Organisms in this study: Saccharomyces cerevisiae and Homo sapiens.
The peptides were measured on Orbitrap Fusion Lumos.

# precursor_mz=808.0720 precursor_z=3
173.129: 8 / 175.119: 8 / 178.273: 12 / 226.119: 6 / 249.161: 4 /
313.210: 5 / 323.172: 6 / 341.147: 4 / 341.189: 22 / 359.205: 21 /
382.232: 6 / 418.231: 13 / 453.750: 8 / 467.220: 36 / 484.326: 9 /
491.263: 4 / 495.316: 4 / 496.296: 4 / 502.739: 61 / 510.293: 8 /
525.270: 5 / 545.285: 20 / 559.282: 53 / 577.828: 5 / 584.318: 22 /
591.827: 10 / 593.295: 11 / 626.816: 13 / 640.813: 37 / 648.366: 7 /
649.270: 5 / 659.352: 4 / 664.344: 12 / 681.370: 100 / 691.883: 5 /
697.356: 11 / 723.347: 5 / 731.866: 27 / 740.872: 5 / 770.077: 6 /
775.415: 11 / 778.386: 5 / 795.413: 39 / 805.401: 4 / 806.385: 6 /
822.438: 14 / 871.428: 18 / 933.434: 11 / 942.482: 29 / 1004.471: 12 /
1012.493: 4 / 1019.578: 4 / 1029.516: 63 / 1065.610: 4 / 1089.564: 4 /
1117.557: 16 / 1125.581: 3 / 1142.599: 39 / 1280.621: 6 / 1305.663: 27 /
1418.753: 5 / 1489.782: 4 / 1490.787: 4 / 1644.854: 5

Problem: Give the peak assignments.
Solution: {"y1": 175.119, "y3": 359.205, "y5": 584.318, "y6": 681.370, "y6^2": 341.189, "y7": 795.413, "y8": 942.482, "y9": 1029.516, "y10": 1142.599, "y11": 1305.663, "y12": 1418.753, "y13": 1489.782, "b2": 313.210, "b4": 593.295, "b8": 933.434, "b8^2": 467.220, "b9": 1004.471, "b9^2": 502.739, "b10": 1117.557, "b10^2": 559.282, "b11": 1280.621, "b11^2": 640.813, "b12^2": 697.356, "b13^2": 740.872, "b15^2": 871.428, "y6-NH3": 664.344, "y7-NH3": 778.386, "y9-NH3": 1012.493, "y10-NH3": 1125.581, "b3-H3PO4": 382.232, "b4-H3PO4": 495.316, "b8-H3PO4^2": 418.231, "b9-H3PO4^2": 453.750, "b10-H3PO4": 1019.578, "b10-H3PO4^2": 510.293, "b11-H3PO4^2": 591.827, "b12-H3PO4^2": 648.366, "b13-H3PO4^2": 691.883, "b13-H2O^2": 731.866, "b14-H2O^2": 805.401, "b15-H3PO4^2": 822.438, "a10": 1089.564, "p-H3PO4^3": 775.415, "int. PQ": 226.119, "int. PPQ": 323.172, "int. PAGD": 341.147, "int. PAGDAL": 525.270, "y13 isotope": 1490.787}

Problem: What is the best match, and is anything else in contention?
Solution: RRS(ph)LPAGDALYLSFNPPQPSR (almost certain, 99%)

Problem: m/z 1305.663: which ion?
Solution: The identity of the m/z 1305.663 peak is y11: the last 11 residues (YLSFNPPQPSR), charge 1+.

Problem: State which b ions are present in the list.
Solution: b2, b4, b8, b9, b10, b11, b12, b13 and b15.

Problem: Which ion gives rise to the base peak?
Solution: Peak at m/z 681.370, assigned y6: the last 6 residues (PPQPSR), charge 1+.